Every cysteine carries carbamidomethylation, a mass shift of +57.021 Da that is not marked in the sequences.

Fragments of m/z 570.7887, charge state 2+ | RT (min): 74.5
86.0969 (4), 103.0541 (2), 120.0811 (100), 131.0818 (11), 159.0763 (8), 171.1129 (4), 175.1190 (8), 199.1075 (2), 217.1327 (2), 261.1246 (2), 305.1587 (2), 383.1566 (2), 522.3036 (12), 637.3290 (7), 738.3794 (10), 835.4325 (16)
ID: SAFPTDSIFR
Conf.: 99%
Chemical formula: C52H77N13O16
Monoisotopic mass: 1139.5611 Da
Cleavages seen: 6 of 9
Residues whose order the peaks leave open: S1-A2, S7-F9
Annotated peaks:
86.0969 4 Imm-L/I
103.0541 2 n/a
120.0811 100 Imm-F
131.0818 11 a2
159.0763 8 b2
171.1129 4 int PT-CO
175.1190 8 y1
199.1075 2 int PT
217.1327 2 n/a
261.1246 2 n/a
305.1587 2 y2-NH3
383.1566 2 n/a
522.3036 12 y4
637.3290 7 y5
738.3794 10 y6
835.4325 16 y7

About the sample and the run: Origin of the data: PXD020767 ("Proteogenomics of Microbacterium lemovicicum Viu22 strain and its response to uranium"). Origin (species): Microbacterium sp. LEw-1055. Shotgun proteomics of the bacterium Microbacterium lemovicicum Viu22 exposed to 10 µM uranyl nitrate versus an untreated control, sampled at 30 min, 4 h and 24 h. Proteins were identified against a database derived from the strain's complete genome. Experimental condition: strain: Viu22. For digestion, trypsin was used. Instrument used: Q Exactive HF.